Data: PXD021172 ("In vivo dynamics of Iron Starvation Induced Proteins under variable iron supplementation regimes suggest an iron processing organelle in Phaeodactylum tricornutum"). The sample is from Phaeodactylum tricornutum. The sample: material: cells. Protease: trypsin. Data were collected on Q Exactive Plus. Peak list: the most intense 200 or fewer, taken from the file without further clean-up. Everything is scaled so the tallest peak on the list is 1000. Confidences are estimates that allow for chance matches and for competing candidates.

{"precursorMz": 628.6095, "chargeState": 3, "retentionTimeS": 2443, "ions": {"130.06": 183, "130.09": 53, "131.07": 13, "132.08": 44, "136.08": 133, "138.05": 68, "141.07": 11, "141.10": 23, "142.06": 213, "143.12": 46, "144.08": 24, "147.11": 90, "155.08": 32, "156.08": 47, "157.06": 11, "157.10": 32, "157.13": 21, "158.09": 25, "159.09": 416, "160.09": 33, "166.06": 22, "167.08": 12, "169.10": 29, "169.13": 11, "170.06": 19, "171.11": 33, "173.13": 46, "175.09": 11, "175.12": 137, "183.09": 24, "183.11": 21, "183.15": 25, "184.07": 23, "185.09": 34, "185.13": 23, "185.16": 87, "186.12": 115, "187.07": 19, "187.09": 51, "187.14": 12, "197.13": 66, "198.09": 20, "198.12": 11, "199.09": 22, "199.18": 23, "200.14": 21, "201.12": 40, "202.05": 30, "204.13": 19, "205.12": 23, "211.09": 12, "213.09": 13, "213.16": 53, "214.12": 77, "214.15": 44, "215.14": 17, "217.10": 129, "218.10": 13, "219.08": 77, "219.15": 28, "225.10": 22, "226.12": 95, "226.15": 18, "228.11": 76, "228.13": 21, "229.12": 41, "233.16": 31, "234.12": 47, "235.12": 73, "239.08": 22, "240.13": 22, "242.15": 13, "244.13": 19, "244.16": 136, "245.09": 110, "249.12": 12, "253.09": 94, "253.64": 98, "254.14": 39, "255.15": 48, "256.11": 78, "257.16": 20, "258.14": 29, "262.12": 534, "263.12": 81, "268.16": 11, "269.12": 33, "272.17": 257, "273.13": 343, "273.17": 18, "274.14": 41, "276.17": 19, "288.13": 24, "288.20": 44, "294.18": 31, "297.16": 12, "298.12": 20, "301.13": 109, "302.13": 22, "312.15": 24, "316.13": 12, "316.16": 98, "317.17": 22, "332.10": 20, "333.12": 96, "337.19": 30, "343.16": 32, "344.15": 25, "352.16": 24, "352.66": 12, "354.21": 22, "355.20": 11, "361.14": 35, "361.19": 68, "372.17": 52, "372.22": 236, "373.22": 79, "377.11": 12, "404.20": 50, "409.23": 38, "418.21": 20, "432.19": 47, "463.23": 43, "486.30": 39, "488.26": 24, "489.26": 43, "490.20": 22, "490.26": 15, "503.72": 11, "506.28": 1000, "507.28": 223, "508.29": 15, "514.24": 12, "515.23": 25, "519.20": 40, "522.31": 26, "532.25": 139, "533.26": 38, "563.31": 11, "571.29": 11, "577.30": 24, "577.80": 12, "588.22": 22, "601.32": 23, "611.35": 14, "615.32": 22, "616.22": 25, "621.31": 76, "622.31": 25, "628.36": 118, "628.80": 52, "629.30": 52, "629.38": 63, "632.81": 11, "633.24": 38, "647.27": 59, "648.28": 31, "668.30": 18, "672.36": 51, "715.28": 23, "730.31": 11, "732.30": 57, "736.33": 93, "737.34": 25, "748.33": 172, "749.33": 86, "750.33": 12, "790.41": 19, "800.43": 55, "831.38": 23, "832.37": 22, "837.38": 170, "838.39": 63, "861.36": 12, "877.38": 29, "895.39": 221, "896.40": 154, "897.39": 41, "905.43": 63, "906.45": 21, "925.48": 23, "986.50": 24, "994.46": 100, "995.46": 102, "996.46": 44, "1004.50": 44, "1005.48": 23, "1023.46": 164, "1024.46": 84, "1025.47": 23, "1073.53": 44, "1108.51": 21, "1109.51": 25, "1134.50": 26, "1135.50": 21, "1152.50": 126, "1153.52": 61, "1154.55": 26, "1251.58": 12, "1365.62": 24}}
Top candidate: (cam)-GWAM(ox)NVEWTDDPHPR
P(correct): 75%
Assigned peaks: 506.28: y4; 159.09: W immonium; 273.13: a2; 272.17: y2; 507.28: y4 isotope; 837.38: y7; 1023.46: y8; 175.12: y1; 1152.50: y9; 301.13: b2; 253.64: y4^2+; 333.12: AM(ox)N internal; 736.33: y6; 1024.46: y8 isotope; 621.31: y5; 838.39: y7 isotope; 372.17: b3; 255.15: y2-17; 432.19: AM(ox)NV internal; 489.26: y4-17; 274.14: a2 isotope; 519.20: b4; 254.14: y4^2+ isotope; 409.23: y3; 633.24: b5; 160.09: W immonium isotope; 343.16: NVE internal; 1134.50: y9-18; 158.09: y1-17; 622.31: y5 isotope; 737.34: y6 isotope; 616.22: b5-17; 1365.62: y11; 715.28: b6-17; 1025.47: y8 2nd isotope; 205.12: y3^2+; 302.13: b2 isotope; 490.20: M(ox)NVE internal; 1135.50: y9-18 isotope; 273.17: y2 isotope; 490.26: y4-17 isotope; 508.29: y4 2nd isotope; 1251.58: y10; 503.72: y8-17^2+